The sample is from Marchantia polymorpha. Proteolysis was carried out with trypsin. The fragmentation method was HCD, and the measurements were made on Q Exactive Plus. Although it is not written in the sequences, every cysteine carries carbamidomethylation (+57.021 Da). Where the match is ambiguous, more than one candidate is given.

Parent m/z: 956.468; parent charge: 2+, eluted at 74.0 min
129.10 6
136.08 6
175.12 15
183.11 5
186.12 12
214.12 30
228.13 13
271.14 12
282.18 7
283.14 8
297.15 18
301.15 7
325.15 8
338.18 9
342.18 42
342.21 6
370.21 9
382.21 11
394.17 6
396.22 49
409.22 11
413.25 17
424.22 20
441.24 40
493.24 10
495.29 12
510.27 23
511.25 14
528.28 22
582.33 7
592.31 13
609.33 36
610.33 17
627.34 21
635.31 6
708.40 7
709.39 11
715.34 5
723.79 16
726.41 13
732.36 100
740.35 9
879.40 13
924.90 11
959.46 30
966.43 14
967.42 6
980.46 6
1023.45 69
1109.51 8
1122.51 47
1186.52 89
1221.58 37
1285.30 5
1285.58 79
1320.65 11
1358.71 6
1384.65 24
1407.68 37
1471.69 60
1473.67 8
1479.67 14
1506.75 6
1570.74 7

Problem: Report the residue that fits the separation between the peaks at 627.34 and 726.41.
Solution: The gap comes to 99.07. The residue that fits is valine (V), residue mass 99.07.

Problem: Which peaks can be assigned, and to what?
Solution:
ion	m/z
y1	175.12
y2	338.18
y3	409.22
y5	635.31
y6	732.36
y7	879.40
y8	966.43
y9	1023.45
y10	1186.52
y11	1285.58
y12	1384.65
y13	1471.69
y14	1570.74
b3	228.13
b4	342.18
b5	441.24
b6	528.28
b7	627.34
b8	726.41
y6-NH3	715.34
y9-CH4SO	959.46
y10-CH4SO	1122.51
y11-CH4SO	1221.58
y12-CH4SO	1320.65
y13-CH4SO	1407.68
y14-CH4SO	1506.75
b4-NH3	325.15
b5-NH3	424.22
b6-H2O	510.27
b6-NH3	511.25
b7-H2O	609.33
b8-H2O	708.40
b8-NH3	709.39
a5	413.25
internal VN-CO	186.12
internal VN	214.12
internal GVN	271.14
internal NVS-H2O	283.14
internal NVS	301.15
internal GVNV	370.21
immonium Y	136.08

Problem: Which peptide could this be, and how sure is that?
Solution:
* AGVNVSVVYGSM[Oxidation]PPEAYR - firm, 99%